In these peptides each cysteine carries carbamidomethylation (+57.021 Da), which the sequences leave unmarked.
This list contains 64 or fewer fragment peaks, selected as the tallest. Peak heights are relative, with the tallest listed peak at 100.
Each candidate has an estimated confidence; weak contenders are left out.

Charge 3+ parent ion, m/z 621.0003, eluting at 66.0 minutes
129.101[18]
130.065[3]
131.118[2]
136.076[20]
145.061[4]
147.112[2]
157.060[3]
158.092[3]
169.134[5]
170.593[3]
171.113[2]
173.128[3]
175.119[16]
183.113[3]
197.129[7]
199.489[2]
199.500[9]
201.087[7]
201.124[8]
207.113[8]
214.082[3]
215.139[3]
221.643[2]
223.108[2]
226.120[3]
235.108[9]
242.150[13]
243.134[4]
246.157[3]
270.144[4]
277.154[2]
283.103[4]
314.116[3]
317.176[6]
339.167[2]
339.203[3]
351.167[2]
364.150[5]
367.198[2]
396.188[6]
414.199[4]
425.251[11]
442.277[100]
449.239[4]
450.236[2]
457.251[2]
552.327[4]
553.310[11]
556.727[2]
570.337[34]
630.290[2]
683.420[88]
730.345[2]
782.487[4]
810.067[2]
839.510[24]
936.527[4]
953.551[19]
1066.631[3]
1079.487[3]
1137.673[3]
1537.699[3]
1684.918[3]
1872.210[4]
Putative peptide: GSSSLYAELNGVLQPVAR
Estimated probability: 0.99
Runners-up: none in contention
Elemental formula: C81H133N23O27; Calculated monoisotopic mass: 1859.9741 Da; Bonds covered: 10 of 17; Protein: Translocon-associated protein subunit delta (G4VHM6); Species: Schistosoma mansoni; Measured neutral mass: 1859.979 Da; Residues whose order the peaks leave open: G1-S2, S3-E8, P15-V16
Ions assigned: {"imm. Y": 136.076, "b(2)": 145.061, "y(1)-NH3": 158.092, "int(PV-CO)": 169.134, "int(VA)": 171.113, "int(SL-CO)": 173.128, "y(1)": 175.119, "int(SL-H2O)": 183.113, "int(PV)": 197.129, "int(AE)": 201.087, "int(SL)": 201.124, "int(YA-CO)": 207.113, "b(3)-H2O": 214.082, "int(EL-CO)": 215.139, "y(4) 2+": 221.643, "int(QP)": 226.120, "int(YA)": 235.108, "int(LQ)": 242.150, "int(EL)": 243.134, "y(2)": 246.157, "y(5)-NH3 2+": 277.154, "int(LQP)": 339.203, "int(YAE)": 364.150, "b(5)-H2O": 414.199, "y(4)-NH3": 425.251, "y(4)": 442.277, "y(5)-NH3": 553.310, "y(5)": 570.337, "y(6)": 683.420, "y(7)": 782.487, "y(8)": 839.510, "y(9)-NH3": 936.527, "y(9)": 953.551, "y(10)": 1066.631}

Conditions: Organism(s): Schistosoma mansoni. Sample details: material: esophageal fragment; time: adult, 45 days after mouse infection. The protease used was trypsin.